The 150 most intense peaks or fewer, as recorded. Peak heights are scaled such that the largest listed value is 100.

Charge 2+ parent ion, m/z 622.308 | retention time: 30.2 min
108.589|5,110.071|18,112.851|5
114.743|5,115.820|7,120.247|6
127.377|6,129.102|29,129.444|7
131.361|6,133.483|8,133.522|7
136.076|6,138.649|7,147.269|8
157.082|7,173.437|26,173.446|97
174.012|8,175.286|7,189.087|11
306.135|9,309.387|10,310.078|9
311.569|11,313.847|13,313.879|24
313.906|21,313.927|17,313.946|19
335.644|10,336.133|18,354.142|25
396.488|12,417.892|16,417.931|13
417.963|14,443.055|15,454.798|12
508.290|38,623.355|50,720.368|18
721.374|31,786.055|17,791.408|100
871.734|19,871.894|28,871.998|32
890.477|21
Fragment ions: y4 = 508.29 | y6 = 720.37 | y7 = 791.41 | y8 = 890.48 | b3 = 354.14 | b3-H2O = 336.13 | a2 = 189.09 | immonium H = 110.07 | immonium Y = 136.08
Top candidate: SEHVAPDGRIY
Confidence: fairly high, 90%
Modifications: none; Molecular formula: C54H82N16O18; Intensity explained: 28%; Backbone bonds with an ion: 4 of 10; From protein: Pre-mRNA-processing factor 40 homolog B (PRPF40B, Q6NWY9); Location: 99-109; Organism: Homo sapiens; Precursor neutral mass: 1242.601 Da

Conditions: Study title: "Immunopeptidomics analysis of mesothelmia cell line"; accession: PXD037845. Species sampled: Homo sapiens. Protease treatment was omitted before the peptides were measured. Instrument of acquisition: Orbitrap Fusion.